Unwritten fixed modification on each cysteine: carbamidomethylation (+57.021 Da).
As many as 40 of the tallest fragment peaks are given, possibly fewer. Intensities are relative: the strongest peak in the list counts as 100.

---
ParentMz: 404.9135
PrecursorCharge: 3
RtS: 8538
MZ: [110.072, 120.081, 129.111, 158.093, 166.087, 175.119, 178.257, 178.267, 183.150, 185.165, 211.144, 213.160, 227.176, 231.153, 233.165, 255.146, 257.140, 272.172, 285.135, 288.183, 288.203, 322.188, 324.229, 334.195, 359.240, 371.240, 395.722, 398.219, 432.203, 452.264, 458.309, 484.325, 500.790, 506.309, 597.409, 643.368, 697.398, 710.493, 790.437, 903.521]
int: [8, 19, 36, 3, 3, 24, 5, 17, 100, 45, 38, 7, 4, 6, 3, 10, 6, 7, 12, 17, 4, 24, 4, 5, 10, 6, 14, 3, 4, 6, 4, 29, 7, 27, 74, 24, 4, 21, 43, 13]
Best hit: VIPIFHFALR
Conf.: very strong
Competing matches: none
Mods: none
Chemical formula: C61H93N15O11
Explained intensity: 42%
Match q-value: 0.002
Organism: Rhizobium etli
Measured neutral mass: 1211.719 Da
Order not fixed by the main ion series: V1-I2
Peak identities: {"y1 +R": 175.119, "y2 +L": 288.203, "y3 +A": 359.240, "y4 +F": 506.309, "y5 +H": 643.368, "y5^2": 322.188, "y6 +F": 790.437, "y6^2": 395.722, "y7 +I": 903.521, "y7^2": 452.264, "y8^2 +P": 500.790, "y8^3": 334.195, "b2 +VI": 213.160, "y1-NH3": 158.093, "a2": 185.165, "IPI internal": 324.229, "IFH internal": 398.219, "FHF internal": 432.203, "immonium H": 110.072, "immonium F": 120.081}

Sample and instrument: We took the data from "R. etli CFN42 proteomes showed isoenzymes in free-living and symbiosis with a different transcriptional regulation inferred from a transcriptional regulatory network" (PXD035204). Species of origin: Rhizobium etli CFN 42. Sample conditions: strain: CFN42; material: free-living cells; setting: free-living culture; time: 6 h growth; medium: minimal medium with ammonium chloride and succinate. Protease used: trypsin. The peptide ions were fragmented by HCD; the mass spectrometer was LTQ.